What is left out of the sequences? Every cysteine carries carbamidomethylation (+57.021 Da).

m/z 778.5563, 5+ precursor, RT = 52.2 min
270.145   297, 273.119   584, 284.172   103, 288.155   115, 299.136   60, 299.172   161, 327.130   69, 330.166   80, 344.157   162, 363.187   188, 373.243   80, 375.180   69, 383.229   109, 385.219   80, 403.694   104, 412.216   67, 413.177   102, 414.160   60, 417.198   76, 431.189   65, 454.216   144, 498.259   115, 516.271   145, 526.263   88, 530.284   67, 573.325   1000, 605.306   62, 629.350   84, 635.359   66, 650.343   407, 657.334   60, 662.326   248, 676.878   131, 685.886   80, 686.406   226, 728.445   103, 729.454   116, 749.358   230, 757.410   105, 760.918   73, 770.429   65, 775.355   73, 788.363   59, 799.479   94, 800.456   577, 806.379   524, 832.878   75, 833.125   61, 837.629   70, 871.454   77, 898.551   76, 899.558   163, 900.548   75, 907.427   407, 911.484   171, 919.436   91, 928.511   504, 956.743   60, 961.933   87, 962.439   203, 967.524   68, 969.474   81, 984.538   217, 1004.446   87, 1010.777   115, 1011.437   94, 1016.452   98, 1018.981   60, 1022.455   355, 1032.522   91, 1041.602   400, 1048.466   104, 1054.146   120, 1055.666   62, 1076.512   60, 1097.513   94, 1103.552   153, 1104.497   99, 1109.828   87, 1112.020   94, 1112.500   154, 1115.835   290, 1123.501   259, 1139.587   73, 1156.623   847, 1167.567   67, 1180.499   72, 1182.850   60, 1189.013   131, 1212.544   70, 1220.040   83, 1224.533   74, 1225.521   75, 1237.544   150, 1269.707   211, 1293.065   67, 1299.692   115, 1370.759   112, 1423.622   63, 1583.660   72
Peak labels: 284.172 -> y_2, 385.219 -> y_3, 605.306 -> y_5, 662.326 -> y_6, 749.358 -> y_7, 375.180 -> y_7^2, 806.379 -> y_8, 403.694 -> y_8^2, 907.427 -> y_9, 454.216 -> y_9^2, 1022.455 -> y_10, 1123.501 -> y_11, 1237.544 -> y_12, 1423.622 -> y_13, 1583.660 -> y_14, 1189.013 -> y_21^2, 1224.533 -> y_22^2, 1293.065 -> y_23^2, 1016.452 -> y_27^3, 1054.146 -> y_28^3, 1115.835 -> y_30^3, 273.119 -> b_3, 344.157 -> b_4, 431.189 -> b_5, 788.363 -> y_8-18, 1004.446 -> y_10-18, 1180.499 -> y_21-17^2, 327.130 -> b_4-17, 414.160 -> b_5-17, 526.263 -> b_6-18, 299.172 -> int. IGQ, 330.166 -> int. DTL
Assignment: NSAASIGQLYDALHAPETHDTLCWNTDTGSGGYTHK, probability 0.99
Mods: only the fixed ones
Theoretical neutral mass: 3887.7445 Da
Precursor mass error: +0.1 ppm
Intensity explained: 34%
Backbone bonds with an ion: 21 of 35
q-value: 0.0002
Species: Photorhabdus laumondii
Probable co-eluting peptide: VSTLDLQNLPLTDK (2+), giving 288.155 -> b_3, 363.187 -> y_3, 516.271 -> b_5, 573.325 -> y_5, 629.350 -> b_6, 686.406 -> y_6, 757.410 -> b_7, 800.456 -> y_7, 871.454 -> b_8, 928.511 -> y_8, 984.538 -> b_9, 1041.602 -> y_9, 1156.623 -> y_10, 1269.707 -> y_11, 1370.759 -> y_12

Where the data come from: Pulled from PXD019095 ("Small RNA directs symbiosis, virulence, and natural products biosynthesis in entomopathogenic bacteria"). The sample was obtained from Photorhabdus laumondii. Enzyme: trypsin. MS used: Q Exactive.